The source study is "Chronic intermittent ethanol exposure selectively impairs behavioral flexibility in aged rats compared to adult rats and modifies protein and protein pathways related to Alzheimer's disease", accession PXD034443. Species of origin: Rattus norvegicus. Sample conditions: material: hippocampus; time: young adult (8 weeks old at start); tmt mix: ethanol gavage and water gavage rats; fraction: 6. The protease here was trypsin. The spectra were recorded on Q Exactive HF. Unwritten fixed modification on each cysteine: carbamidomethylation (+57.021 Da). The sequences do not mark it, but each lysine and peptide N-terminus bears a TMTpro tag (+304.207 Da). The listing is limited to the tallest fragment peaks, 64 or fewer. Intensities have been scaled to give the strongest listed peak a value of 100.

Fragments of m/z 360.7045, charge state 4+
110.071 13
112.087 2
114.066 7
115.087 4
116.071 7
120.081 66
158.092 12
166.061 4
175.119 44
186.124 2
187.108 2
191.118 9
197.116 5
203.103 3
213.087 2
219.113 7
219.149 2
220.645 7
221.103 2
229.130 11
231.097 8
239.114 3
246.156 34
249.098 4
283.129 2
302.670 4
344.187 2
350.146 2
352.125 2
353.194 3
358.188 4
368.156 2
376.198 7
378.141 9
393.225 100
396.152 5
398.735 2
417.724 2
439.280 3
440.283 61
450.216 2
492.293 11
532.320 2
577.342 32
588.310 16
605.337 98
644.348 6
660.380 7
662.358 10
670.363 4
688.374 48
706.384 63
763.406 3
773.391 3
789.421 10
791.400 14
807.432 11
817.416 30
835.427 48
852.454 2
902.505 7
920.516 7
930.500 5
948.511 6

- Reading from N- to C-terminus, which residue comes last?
  R, that is, arginine.

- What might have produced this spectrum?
  YHTEIVFAR
Match confidence: 0.99

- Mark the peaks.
  393.225 is y3; 605.337 is b2; 120.081 is imm F; 706.384 is b3; 440.283 is a1; 688.374 is b3-18; 835.427 is b4; 175.119 is y1; 246.156 is y2; 577.342 is a2; 817.416 is b4-18; 110.071 is imm H; 158.092 is y1-17; 229.130 is y2-17; 492.293 is y4; 807.432 is a4; 191.118 is internal FA-28; 231.097 is internal TE; 376.198 is y3-17; 920.516 is a5; 219.113 is internal FA; 948.511 is b5; 197.116 is y3^2; 930.500 is b5-18; 203.103 is internal TE-28; 239.114 is internal HT; 112.087 is imm R-17; 368.156 is internal HTE; 221.103 is internal HT-18; 213.087 is internal TE-18; 350.146 is internal HTE-18

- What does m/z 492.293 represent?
  The signal at m/z 492.293 is annotated y4: the last 4 residues (VFAR), charge 1+.

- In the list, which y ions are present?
  y1, y2, y3 and y4.

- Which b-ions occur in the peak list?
  b2, b3, b4 and b5.